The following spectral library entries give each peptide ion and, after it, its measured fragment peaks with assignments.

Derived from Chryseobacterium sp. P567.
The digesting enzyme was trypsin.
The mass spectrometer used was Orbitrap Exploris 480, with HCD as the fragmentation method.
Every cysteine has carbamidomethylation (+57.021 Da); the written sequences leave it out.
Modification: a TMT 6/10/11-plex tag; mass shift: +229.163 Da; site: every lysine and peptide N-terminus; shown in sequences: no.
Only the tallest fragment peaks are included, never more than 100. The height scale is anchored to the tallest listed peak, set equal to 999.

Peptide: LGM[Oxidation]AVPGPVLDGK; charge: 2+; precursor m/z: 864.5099
<peaks>
moz:110.071 intensity:20
moz:112.402 intensity:41
moz:136.076 intensity:22
moz:155.081 intensity:11 annotation:int. PG
moz:173.149 intensity:23
moz:175.156 intensity:20
moz:188.160 intensity:10
moz:202.078 intensity:43
moz:230.170 intensity:280 annotation:tag ion
moz:248.180 intensity:18
moz:315.259 intensity:76 annotation:a1
moz:317.226 intensity:15
moz:323.208 intensity:17
moz:331.218 intensity:12
moz:343.254 intensity:112 annotation:b1
moz:351.203 intensity:25 annotation:int. VPGP
moz:359.213 intensity:39
moz:376.275 intensity:55 annotation:y1
moz:400.276 intensity:59 annotation:b2
moz:432.295 intensity:10
moz:433.297 intensity:530 annotation:y2
moz:455.318 intensity:18
moz:464.286 intensity:17 annotation:int. PGPVL
moz:472.297 intensity:31
moz:483.313 intensity:65 annotation:b3-CH4SO
moz:500.339 intensity:13
moz:506.306 intensity:38 annotation:y8²⁺
moz:526.355 intensity:37
moz:547.310 intensity:46 annotation:b3
moz:548.324 intensity:104 annotation:y3
moz:554.350 intensity:264 annotation:b4-CH4SO
moz:579.313 intensity:47 annotation:int. PGPVLD
moz:583.339 intensity:14
moz:590.353 intensity:49 annotation:a4
moz:591.367 intensity:12
moz:599.407 intensity:51
moz:618.348 intensity:170 annotation:b4
moz:625.423 intensity:139
moz:653.418 intensity:443 annotation:b5-CH4SO
moz:654.347 intensity:13
moz:661.408 intensity:82 annotation:y4
moz:665.372 intensity:12
moz:665.876 intensity:19
moz:689.421 intensity:106 annotation:a5
moz:702.396 intensity:12
moz:717.416 intensity:249 annotation:b5
moz:734.393 intensity:105
moz:782.439 intensity:18
moz:797.470 intensity:19
moz:805.428 intensity:22
moz:807.492 intensity:35 annotation:b7-CH4SO
moz:818.995 intensity:10
moz:823.504 intensity:22
moz:832.509 intensity:999 annotation:parent-CH4SO²⁺
moz:853.473 intensity:11 annotation:b7-H2O
moz:854.474 intensity:30
moz:855.494 intensity:47
moz:856.997 intensity:36
moz:857.532 intensity:75 annotation:y6
moz:871.488 intensity:20 annotation:b7
moz:914.549 intensity:74 annotation:y7
moz:993.594 intensity:32 annotation:y8-H2O
moz:1003.613 intensity:18 annotation:b9-CH4SO
moz:1009.584 intensity:15
moz:1010.601 intensity:16
moz:1011.602 intensity:876 annotation:y8
moz:1067.612 intensity:11 annotation:b9
moz:1110.671 intensity:55 annotation:y9
moz:1116.691 intensity:13 annotation:b10-CH4SO
moz:1179.699 intensity:14
moz:1181.708 intensity:38 annotation:y10
moz:1231.725 intensity:86 annotation:b11-CH4SO
moz:1264.743 intensity:17 annotation:y11-CH4SO
moz:1295.723 intensity:38 annotation:b11
moz:1321.767 intensity:51 annotation:y12-CH4SO
moz:1385.765 intensity:17 annotation:y12
moz:1434.850 intensity:23
moz:1505.882 intensity:27
moz:1506.889 intensity:60
moz:1508.896 intensity:56
moz:1570.893 intensity:21
moz:1573.900 intensity:20
</peaks>
Probability: 99%